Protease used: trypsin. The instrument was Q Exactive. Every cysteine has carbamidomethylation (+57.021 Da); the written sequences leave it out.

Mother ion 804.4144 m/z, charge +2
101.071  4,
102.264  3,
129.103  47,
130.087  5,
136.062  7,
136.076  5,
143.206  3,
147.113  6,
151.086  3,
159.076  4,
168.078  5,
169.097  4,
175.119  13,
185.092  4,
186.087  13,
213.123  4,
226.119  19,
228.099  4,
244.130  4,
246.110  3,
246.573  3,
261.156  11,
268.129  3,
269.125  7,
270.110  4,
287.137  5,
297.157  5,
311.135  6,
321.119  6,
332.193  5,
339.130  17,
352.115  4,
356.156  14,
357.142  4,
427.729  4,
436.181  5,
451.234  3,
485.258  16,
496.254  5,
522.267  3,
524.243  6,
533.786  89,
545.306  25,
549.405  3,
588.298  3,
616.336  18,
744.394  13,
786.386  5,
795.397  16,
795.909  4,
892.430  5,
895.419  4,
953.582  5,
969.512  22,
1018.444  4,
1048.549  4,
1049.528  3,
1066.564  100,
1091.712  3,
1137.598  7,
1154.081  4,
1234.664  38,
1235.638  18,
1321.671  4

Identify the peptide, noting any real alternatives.
- QGTSPAPPQQAPTTAR - 99%

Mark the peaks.
101.071 a1, 159.076 int. GT, 168.078 b2-H2O, 169.097 int. PA, 175.119 y1, 185.092 int. SP, 186.087 b2, 226.119 int. PQ, 228.099 int. GTS-H2O, 246.110 int. GTS, 269.125 b3-H2O, 270.110 b3-NH3, 287.137 b3, 297.157 int. QAP, 356.156 b4-H2O, 357.142 b4-NH3, 427.729 y8-H2O²⁺, 485.258 y9²⁺, 522.267 int. PPQQA, 524.243 b6-H2O, 533.786 y10²⁺, 545.306 y5, 616.336 y6, 744.394 y7, 795.397 prec-H2O²⁺, 795.909 prec-NH3²⁺, 969.512 y9, 1048.549 y10-H2O, 1049.528 y10-NH3, 1066.564 y10, 1137.598 y11, 1234.664 y12, 1321.671 y13

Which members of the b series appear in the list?
b2 and b3.